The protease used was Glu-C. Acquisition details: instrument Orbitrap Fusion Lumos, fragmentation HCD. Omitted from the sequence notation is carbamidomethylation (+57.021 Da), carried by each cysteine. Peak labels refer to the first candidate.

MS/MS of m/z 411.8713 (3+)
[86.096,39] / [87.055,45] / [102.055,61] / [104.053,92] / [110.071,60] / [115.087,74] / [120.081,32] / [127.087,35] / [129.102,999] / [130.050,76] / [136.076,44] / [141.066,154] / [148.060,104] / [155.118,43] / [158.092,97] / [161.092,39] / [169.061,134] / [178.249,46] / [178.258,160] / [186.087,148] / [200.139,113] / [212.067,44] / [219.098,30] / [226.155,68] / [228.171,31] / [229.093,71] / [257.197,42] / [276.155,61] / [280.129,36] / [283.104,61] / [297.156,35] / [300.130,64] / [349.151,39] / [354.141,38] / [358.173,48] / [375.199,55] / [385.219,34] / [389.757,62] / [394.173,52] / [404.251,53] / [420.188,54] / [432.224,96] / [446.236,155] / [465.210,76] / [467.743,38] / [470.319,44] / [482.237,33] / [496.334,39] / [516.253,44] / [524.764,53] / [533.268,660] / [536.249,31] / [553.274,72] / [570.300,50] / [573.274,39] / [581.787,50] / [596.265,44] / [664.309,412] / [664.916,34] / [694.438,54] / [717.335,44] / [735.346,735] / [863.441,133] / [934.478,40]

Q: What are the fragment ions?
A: y1 +E = 148.06, y2 +A = 219.10, y3 +R = 375.20, y4 +A = 446.24, y5 +S = 533.27, y6 +M = 664.31, y7 +A = 735.35, y8 +K = 863.44, y8^2 = 432.22, y9 +A = 934.48, y9^2 = 467.74, y10^2 +N = 524.76, y11^2 +N = 581.79, b2 +AN = 186.09, b3 +N = 300.13, b6 +AKA = 570.30, y1-18 = 130.05, y3-17 = 358.17, y7-18 = 717.34, y10-17^2 = 516.25, y11-17^2 = 573.27, b2-17 = 169.06, b3-17 = 283.10, b4-17 = 354.14, b5-17 = 482.24, b6-17 = 553.27, a2 = 158.09, internal AK = 200.14, internal NN = 229.09, internal NAKA = 385.22, Imm-N = 87.06, Imm-E = 102.06, Imm-M = 104.05

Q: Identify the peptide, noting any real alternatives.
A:
1) ANNAKAMSARAE (prob. 0.99)